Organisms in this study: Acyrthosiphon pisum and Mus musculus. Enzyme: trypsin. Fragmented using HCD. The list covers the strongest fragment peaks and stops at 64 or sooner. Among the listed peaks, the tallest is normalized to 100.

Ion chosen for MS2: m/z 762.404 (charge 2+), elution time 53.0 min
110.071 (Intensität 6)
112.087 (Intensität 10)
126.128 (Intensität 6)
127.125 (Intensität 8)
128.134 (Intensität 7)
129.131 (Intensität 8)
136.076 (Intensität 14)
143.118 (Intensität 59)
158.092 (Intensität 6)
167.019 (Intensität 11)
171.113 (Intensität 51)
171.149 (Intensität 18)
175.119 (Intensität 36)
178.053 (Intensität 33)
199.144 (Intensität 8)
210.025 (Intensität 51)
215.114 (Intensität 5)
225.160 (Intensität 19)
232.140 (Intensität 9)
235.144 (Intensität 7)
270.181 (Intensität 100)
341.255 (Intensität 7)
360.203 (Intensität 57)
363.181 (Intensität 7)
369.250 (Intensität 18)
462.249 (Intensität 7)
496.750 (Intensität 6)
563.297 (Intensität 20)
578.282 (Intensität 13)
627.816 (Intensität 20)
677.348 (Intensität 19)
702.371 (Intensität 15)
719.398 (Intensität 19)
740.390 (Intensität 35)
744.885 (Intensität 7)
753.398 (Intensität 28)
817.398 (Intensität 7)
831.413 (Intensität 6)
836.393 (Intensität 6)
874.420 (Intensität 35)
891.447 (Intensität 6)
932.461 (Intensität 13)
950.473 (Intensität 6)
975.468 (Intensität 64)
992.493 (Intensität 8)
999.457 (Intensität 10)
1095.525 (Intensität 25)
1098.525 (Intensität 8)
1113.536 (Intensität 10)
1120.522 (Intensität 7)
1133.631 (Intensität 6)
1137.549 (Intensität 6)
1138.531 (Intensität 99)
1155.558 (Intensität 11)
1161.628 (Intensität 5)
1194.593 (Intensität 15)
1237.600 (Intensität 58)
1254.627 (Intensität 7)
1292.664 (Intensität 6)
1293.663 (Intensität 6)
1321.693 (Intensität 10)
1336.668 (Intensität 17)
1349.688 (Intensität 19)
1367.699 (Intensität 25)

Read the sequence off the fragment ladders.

Precursor at m/z 762.404 and 2+, hence neutral mass 1522.793 Da.

y ladder from the C-terminus, baseline water + proton = 19.018:
y1 175.119: +156.101 = R
y2 232.140: +57.021 = G
y3 363.181: +131.041 = M
y4 462.249: +99.068 = V
y5 563.297: +101.048 = T
y6 719.398: +156.101 = R
y8 891.447: +172.049 = a gap that may be D + G (this step gives no order)
y9 992.493: +101.046 = T
y10 1155.558: +163.065 = Y
y11 1254.627: +99.069 = V
Step from the last y ion to MH+: 269.17 = a gap that may be L/I + R (this step gives no order)

In the b series, reading runs from the N-terminus and begins at a proton (1.007):
b2 171.113: +170.106 = a gap that may be A + V, or G + L/I (this step gives no order)
b3 270.181: +99.068 = V
b4 369.250: +99.069 = V
b ion 1161.628: +792.378 = a gap of unknown composition
b ion 1292.664: +131.036 = M
b ion 1349.688: +57.024 = G
Remainder from the last b ion to MH+ minus water: 156.10 = R

Reading, N- to C-terminus: [170.106]VVYT[172.049]RTVMGR (unresolved stretches are given as masses).

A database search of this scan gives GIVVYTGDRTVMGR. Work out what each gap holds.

Gap 170.106 -> GI (170.106)
Gap 172.049 -> GD (172.048)
Peptide mass: 1522.793 Da (calculated).

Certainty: confident
Labelled peaks:
- 112.09: immonium R-NH3
- 136.08: immonium Y
- 143.12: a2
- 158.09: y1-NH3
- 171.11: b2
- 171.15: internal VV-CO
- 175.12: y1
- 199.14: internal VV
- 215.11: y2-NH3
- 232.14: y2
- 270.18: b3
- 341.26: a4
- 363.18: y3
- 369.25: b4
- 462.25: y4
- 496.75: y9^2
- 563.30: y5
- 578.28: y10^2
- 627.82: y11^2
- 677.35: y12^2
- 702.37: y6-NH3
- 719.40: y6
- 753.40: p-H2O^2
- 817.40: y7-NH3
- 874.42: y8-NH3
- 891.45: y8
- 975.47: y9-NH3
- 992.49: y9
- 1133.63: a11
- 1137.55: y10-H2O
- 1138.53: y10-NH3
- 1155.56: y10
- 1161.63: b11
- 1237.60: y11-NH3
- 1254.63: y11
- 1292.66: b12
- 1293.66: b12 iso1
- 1321.69: a13
- 1336.67: y12-NH3
- 1349.69: b13